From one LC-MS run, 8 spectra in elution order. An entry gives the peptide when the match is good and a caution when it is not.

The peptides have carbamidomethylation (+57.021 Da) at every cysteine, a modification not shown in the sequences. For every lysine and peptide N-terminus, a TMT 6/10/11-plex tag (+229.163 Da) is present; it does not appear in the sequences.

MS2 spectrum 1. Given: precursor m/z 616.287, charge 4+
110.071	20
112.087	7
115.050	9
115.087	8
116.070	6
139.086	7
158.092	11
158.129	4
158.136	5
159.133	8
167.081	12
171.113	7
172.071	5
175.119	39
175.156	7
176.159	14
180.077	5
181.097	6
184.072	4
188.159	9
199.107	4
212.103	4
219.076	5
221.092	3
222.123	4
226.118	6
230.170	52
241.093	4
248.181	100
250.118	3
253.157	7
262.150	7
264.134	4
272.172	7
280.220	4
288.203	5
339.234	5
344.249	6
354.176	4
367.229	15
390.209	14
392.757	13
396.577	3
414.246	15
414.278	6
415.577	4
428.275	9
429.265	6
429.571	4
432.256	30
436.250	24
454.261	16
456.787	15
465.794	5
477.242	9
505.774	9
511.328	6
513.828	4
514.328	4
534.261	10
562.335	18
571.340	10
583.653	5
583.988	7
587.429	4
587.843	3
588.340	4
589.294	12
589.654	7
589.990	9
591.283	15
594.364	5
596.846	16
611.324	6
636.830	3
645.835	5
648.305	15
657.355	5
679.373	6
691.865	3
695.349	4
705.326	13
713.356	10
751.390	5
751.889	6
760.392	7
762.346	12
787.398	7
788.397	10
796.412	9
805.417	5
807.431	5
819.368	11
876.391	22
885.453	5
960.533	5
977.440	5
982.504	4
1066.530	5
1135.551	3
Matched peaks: 175.119 = y1 +R; 390.209 = y4 +GGT; 477.242 = y5 +S; 534.261 = y6 +G; 591.283 = y7 +G; 648.305 = y8 +G; 705.326 = y9 +G; 762.346 = y10 +G; 819.368 = y11 +G; 876.391 = y12 +G; 977.440 = y13 +T; 587.429 = b1 +K; 505.774 = b5^2+; 611.324 = b7^2+ +PN; 158.092 = y1-NH3; 392.757 = b3-H3PO4^2+; 428.275 = b4-H3PO4^2+; 456.787 = b5-H3PO4^2+; 562.335 = b7-H3PO4^2+; 645.835 = b8-H3PO4^2+; 172.071 = int. GGG; 226.118 = int. AGP; 112.087 = R-NH3 immonium; 230.170 = intact tag
Best hit: KQS[Phospho]AGPNS[Phospho]PTGGGGGGGSGGTR (prob. 99%)
Modified residues: phosphorylation on S3 and phosphorylation on S8
Theoretical neutral mass: 2461.1154 Da
Stretches of unproven order: Q2-G5, P6-N7, S8-P9, G19-T21

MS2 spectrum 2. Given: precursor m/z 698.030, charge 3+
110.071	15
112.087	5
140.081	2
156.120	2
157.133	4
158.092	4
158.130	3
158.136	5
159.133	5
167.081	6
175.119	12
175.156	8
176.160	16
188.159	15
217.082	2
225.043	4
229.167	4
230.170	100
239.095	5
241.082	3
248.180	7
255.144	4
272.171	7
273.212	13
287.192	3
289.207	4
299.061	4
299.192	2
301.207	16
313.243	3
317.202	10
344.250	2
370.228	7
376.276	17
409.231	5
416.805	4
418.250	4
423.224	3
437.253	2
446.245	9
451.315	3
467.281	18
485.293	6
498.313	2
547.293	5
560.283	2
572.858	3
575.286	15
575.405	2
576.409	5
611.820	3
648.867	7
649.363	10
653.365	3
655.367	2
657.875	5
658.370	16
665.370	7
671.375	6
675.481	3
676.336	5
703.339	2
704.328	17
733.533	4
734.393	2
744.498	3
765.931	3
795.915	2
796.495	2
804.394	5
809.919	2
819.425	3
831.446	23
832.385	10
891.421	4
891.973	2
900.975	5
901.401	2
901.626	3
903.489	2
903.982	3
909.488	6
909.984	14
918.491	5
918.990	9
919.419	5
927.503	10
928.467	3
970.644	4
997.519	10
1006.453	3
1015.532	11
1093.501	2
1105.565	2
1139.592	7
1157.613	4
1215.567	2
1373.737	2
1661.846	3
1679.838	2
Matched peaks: 376.276 = y1 +K; 733.533 = y2 +K; 416.805 = y3^2+ +V; 317.202 = b1 +S; 446.245 = b2 +E; 575.286 = b3 +E; 704.328 = b4 +E; 832.385 = b5 +Q; 919.419 = b6 +S; 1006.453 = b7 +S; 901.626 = y4-H3PO4; 451.315 = y4-H3PO4^2+; 901.401 = b6-H2O; 809.919 = b11-H3PO4^2+; 289.207 = a1; 418.250 = a2; 547.293 = a3; 676.336 = a4; 804.394 = a5; 891.421 = a6; 665.370 = precursor-H3PO4^3+; 230.170 = intact tag
Best hit: SEEEQSSSS[Phospho]VKK (prob. 95%)
Modified residues: phosphorylation on S9
Theoretical neutral mass: 2091.0705 Da
Stretches of unproven order: S8-S9

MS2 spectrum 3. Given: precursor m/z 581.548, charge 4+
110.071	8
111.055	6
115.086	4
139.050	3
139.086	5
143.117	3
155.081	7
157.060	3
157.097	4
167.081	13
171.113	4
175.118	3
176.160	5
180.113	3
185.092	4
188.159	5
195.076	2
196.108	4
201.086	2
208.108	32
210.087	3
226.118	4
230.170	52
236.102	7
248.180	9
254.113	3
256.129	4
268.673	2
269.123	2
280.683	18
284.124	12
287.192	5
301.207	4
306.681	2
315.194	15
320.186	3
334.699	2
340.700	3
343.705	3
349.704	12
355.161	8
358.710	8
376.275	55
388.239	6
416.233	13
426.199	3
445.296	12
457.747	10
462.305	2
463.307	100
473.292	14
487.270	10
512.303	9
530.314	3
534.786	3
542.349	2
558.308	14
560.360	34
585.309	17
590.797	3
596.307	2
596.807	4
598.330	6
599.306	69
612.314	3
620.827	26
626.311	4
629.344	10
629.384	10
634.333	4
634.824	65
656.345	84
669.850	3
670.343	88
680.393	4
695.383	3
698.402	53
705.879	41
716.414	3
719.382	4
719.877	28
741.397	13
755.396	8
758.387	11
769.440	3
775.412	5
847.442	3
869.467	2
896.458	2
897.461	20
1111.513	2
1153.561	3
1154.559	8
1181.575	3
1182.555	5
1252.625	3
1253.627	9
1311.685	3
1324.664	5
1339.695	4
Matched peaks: 376.275 = y1 +K; 463.307 = y2 +S; 560.360 = y3 +P; 280.683 = y3^2+; 287.192 = b1 +G; 416.233 = b2 +E; 487.270 = b3 +A; 558.308 = b4 +A; 629.344 = b5 +A; 758.387 = b6 +E; 457.747 = b7^2+ +R; 534.786 = b9^2+ +PG; 599.306 = b10^2+ +E; 634.824 = b11^2+ +A; 670.343 = b12^2+ +A; 719.877 = b13^2+ +V; 755.396 = b14^2+ +A; 445.296 = y2-H2O; 542.349 = y3-H2O; 629.384 = y4-H3PO4; 315.194 = y4-H3PO4^2+; 716.414 = y5-H3PO4; 358.710 = y5-H3PO4^2+; 897.461 = b7-NH3; 590.797 = b10-NH3^2+; 626.311 = b11-NH3^2+; 388.239 = a2; 530.314 = a4; 143.117 = int. AV-CO; 155.081 = int. PG; 157.097 = int. PS-CO; 167.081 = int. PS-H2O; 171.113 = int. AV; 185.092 = int. PS; 201.086 = int. EA; 284.124 = int. PGE; 355.161 = int. PGEA; 426.199 = int. PGEAA; 230.170 = intact tag
Best hit: GEAAAERPGEAAVASS[Phospho]PSK (prob. 98%)
Modified residues: phosphorylation on S16
Theoretical neutral mass: 2322.1622 Da
Stretches of unproven order: P8-G9, S15-S16

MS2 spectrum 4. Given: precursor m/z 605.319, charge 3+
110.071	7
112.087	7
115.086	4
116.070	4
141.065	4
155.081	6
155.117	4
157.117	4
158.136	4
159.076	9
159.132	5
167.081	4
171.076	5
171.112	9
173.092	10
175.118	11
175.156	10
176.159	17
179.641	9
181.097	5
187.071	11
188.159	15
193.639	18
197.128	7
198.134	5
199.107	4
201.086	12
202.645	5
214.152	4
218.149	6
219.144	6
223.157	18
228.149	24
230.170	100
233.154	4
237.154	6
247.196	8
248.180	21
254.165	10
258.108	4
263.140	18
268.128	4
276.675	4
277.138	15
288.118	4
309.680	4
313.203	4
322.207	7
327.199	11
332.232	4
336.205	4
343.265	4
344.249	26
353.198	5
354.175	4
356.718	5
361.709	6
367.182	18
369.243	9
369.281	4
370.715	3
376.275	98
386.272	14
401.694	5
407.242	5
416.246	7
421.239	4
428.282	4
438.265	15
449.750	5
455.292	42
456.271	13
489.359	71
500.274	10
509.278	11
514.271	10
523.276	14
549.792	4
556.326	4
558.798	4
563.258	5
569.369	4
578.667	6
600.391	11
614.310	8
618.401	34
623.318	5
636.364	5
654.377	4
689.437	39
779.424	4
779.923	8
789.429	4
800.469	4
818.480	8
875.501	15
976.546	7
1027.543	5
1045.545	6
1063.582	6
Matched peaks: 376.275 = y1 +K; 489.359 = y2 +L; 618.401 = y3 +E; 689.437 = y4 +A; 818.480 = y5 +E; 875.501 = y6 +G; 976.546 = y7 +T; 1063.582 = y8 +S; 386.272 = b1 +R; 193.639 = b1^2+; 277.138 = b2^2+ +S[Phospho]; 563.258 = b8^2+; 600.391 = y3-H2O; 800.469 = y5-H2O; 455.292 = b2-H3PO4; 228.149 = b2-H3PO4^2+; 276.675 = b3-H3PO4^2+; 327.199 = b4-H3PO4^2+; 367.182 = b4-H2O^2+; 370.715 = b5-H3PO4^2+; 421.239 = b6-H3PO4^2+; 449.750 = b7-H3PO4^2+; 1027.543 = b8-H3PO4; 514.271 = b8-H3PO4^2+; 549.792 = b9-H3PO4^2+; 614.310 = b10-H3PO4^2+; 141.065 = int. TG-H2O; 159.076 = int. TG; 171.112 = int. PT-CO; 173.092 = int. EA-CO; 181.097 = int. PT-H2O; 187.071 = int. GE; 199.107 = int. PT; 201.086 = int. EA; 258.108 = int. GEA; 288.118 = int. TGE; 112.087 = R-NH3 immonium; 230.170 = intact tag
Best hit: RS[Phospho]PTSTGEAELK (prob. 99%)
Modified residues: phosphorylation on S2
Theoretical neutral mass: 1812.9388 Da
Stretches of unproven order: P3-T4

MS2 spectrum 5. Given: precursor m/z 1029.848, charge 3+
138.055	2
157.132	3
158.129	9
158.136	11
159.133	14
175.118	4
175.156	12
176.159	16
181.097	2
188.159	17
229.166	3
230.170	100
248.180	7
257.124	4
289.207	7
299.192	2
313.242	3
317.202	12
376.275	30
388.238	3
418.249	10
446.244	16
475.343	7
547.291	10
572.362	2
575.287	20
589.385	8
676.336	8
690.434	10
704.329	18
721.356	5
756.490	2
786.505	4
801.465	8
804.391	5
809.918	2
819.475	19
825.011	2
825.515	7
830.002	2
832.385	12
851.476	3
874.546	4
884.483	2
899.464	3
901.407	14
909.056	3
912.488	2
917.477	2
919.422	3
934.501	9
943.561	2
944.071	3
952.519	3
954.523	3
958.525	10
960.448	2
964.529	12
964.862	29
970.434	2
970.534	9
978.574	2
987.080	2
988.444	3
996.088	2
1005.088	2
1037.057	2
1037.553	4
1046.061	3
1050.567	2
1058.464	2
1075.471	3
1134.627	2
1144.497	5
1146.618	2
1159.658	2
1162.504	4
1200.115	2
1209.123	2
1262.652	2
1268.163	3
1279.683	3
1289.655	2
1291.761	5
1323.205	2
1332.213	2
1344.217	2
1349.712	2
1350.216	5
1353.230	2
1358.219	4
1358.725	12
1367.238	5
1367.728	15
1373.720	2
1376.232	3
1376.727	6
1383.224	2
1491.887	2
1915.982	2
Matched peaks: 376.275 = y1 +K; 475.343 = y2 +V; 589.385 = y3 +N; 690.434 = y4 +T; 819.475 = y5 +E; 934.501 = y6 +D; 1291.761 = y7 +K; 825.011 = y8^2+ +K; 874.546 = y9^2+ +V; 317.202 = b1 +S; 446.244 = b2 +E; 575.287 = b3 +E; 704.329 = b4 +E; 832.385 = b5 +Q; 572.362 = y3-NH3; 801.465 = y5-H2O; 917.477 = y6-NH3; 909.056 = y10-H3PO4^2+; 996.088 = y12-H3PO4^2+; 901.407 = b6-H3PO4; 988.444 = b7-H3PO4; 1075.471 = b8-H3PO4; 289.207 = a1; 418.249 = a2; 547.291 = a3; 676.336 = a4; 804.391 = a5; 230.170 = intact tag
Best hit: SEEEQS[Phospho]SSS[Phospho]VKKDETNVK (prob. 55%); or SEEEQSSS[Phospho]S[Phospho]VKKDETNVK (prob. 25%); or SEEEQSS[Phospho]SS[Phospho]VKKDETNVK (prob. 15%)

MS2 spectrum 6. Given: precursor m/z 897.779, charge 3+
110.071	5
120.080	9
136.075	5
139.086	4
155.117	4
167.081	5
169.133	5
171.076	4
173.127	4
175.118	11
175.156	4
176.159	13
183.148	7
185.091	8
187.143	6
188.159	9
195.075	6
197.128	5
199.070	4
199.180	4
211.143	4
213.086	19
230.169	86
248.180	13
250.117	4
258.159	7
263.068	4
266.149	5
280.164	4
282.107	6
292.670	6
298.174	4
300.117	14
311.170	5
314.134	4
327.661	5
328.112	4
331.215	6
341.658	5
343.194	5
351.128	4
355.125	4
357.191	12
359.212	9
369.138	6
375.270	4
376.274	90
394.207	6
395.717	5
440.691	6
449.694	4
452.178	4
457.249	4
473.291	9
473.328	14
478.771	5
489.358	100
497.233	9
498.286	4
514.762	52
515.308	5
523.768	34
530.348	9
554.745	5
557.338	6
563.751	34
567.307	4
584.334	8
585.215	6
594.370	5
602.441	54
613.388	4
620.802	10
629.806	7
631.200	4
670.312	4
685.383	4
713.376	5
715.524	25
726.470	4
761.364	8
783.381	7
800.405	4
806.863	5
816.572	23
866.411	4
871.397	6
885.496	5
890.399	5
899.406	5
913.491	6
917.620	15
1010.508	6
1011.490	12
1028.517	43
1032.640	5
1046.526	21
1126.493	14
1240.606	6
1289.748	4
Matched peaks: 376.274 = y1 +K; 489.358 = y2 +L; 602.441 = y3 +I; 715.524 = y4 +L; 816.572 = y5 +T; 917.620 = y6 +T; 1032.640 = y7 +D; 359.212 = b1 +E; 515.308 = b2 +R; 258.159 = b2^2+; 341.658 = b3^2+ +S[Phospho]; 449.694 = b5^2+ +ES; 1126.493 = b7 +LD; 563.751 = b7^2+; 1289.748 = y10-CH4SO; 498.286 = b2-NH3; 584.334 = b3-H3PO4; 292.670 = b3-H3PO4^2+; 713.376 = b4-H3PO4; 357.191 = b4-H3PO4^2+; 800.405 = b5-H3PO4; 440.691 = b5-H2O^2+; 913.491 = b6-H3PO4; 457.249 = b6-H3PO4^2+; 497.233 = b6-H2O^2+; 1028.517 = b7-H3PO4; 514.762 = b7-H3PO4^2+; 554.745 = b7-H2O^2+; 1240.606 = b9-H3PO4; 620.802 = b9-H3PO4^2+; 331.215 = a1; 185.091 = int. DP-CO; 213.086 = int. DP; 263.068 = int. M[Oxidation]D; 282.107 = int. PDS-H2O; 300.117 = int. PDS; 328.112 = int. DPD; 230.169 = intact tag
Best hit: ERS[Phospho]ESLDPDSSM[Oxidation]DTTLILK (prob. 99%)
Modified residues: phosphorylation on S3 and oxidation on M12
Theoretical neutral mass: 2690.3127 Da
Stretches of unproven order: E4-S5, L6-D7, P8-M12

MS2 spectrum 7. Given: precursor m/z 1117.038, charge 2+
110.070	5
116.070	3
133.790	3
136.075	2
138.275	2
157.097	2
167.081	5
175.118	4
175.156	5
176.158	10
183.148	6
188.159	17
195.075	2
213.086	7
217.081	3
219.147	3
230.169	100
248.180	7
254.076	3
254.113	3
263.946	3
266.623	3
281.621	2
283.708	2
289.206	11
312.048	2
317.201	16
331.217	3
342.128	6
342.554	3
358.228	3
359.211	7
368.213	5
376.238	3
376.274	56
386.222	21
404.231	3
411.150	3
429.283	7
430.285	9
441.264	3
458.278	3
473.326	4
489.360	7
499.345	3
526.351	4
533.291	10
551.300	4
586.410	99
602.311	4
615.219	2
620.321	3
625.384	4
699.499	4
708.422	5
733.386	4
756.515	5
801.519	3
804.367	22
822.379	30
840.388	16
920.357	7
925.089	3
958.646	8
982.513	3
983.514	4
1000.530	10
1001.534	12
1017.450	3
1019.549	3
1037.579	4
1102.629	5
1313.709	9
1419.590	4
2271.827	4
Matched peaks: 376.274 = y1 +K; 489.360 = y2 +L; 586.410 = y3 +P; 699.499 = y4 +I; 756.515 = y5 +G; 1313.709 = y10; 317.201 = b1 +S; 404.231 = b2 +S; 551.300 = b3 +F; 920.357 = b6 +SS[Phospho]D; 386.222 = b2-H2O; 533.291 = b3-H2O; 620.321 = b4-H2O; 822.379 = b6-H3PO4; 289.206 = a1; 376.238 = a2; 213.086 = int. DP; 217.081 = int. ES; 342.128 = int. PDE; 615.219 = int. PDESEG; 230.169 = intact tag
Best hit: SSFSS[Phospho]DPDESEGIPLK (prob. 50%); or SSFS[Phospho]SDPDESEGIPLK (prob. 50%)

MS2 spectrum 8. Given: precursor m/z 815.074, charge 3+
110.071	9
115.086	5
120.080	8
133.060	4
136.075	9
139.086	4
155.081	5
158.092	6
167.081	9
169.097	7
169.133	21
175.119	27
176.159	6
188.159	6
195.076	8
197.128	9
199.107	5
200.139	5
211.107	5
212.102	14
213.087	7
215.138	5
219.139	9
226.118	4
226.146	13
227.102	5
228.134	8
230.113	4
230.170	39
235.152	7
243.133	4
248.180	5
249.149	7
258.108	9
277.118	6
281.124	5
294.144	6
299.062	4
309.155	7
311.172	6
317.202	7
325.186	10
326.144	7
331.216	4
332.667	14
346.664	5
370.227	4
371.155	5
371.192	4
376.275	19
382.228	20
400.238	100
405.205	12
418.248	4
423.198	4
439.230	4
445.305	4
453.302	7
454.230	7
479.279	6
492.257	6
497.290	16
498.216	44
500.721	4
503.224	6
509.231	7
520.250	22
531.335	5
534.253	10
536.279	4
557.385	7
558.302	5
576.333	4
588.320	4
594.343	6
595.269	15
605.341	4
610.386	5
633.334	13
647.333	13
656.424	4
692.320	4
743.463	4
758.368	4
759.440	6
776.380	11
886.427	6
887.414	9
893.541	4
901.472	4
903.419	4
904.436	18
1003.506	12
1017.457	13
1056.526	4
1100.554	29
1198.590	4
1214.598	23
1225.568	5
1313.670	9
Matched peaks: 175.119 = y1 +R; 405.205 = y3 +TE; 534.253 = y4 +E; 647.333 = y5 +L; 776.380 = y6 +E; 904.436 = y7 +Q; 1003.506 = y8 +V; 1100.554 = y9 +P; 1214.598 = y10 +N; 1313.670 = y11 +V; 317.202 = b1 +S; 498.216 = b2 +T[Phospho]; 595.269 = b3 +P; 692.320 = b4 +P; 903.419 = b6 +PN; 1017.457 = b7 +N; 158.092 = y1-NH3; 758.368 = y6-H2O; 886.427 = y7-H2O; 887.414 = y7-NH3; 400.238 = b2-H3PO4; 497.290 = b3-H3PO4; 594.343 = b4-H3PO4; 169.133 = int. PV-CO; 197.128 = int. PV; 200.139 = int. NL-CO; 212.102 = int. PN; 215.138 = int. EL-CO; 228.134 = int. NL; 230.113 = int. QE-CO; 243.133 = int. EL; 258.108 = int. QE; 309.155 = int. PPN; 311.172 = int. VNP; 325.186 = int. PVQ; 326.144 = int. PNN; 371.192 = int. QEL; 423.198 = int. PPNN; 439.230 = int. PNNL; 454.230 = int. PVQE; 520.250 = int. PPPNN; 536.279 = int. PPNNL; 633.334 = int. PPPNNL; 230.170 = intact tag
Best hit: ST[Phospho]PPPNNLVNPVQELETER (prob. 98%)
Modified residues: phosphorylation on T2
Theoretical neutral mass: 2442.1995 Da
Stretches of unproven order: P5-N6, T17-E18

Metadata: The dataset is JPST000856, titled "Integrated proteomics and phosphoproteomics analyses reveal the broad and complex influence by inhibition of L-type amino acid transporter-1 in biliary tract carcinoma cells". Source species: Homo sapiens. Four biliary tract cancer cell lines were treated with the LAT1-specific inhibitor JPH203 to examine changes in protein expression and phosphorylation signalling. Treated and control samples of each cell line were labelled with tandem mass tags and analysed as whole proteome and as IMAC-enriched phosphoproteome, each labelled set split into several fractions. Sample details: strain: KKU-100; material: biliary tract cancer cells; extract: IMAC phosphopeptide enrichment. Proteins were proteolysed with trypsin. Mass spectrometer used: Q Exactive.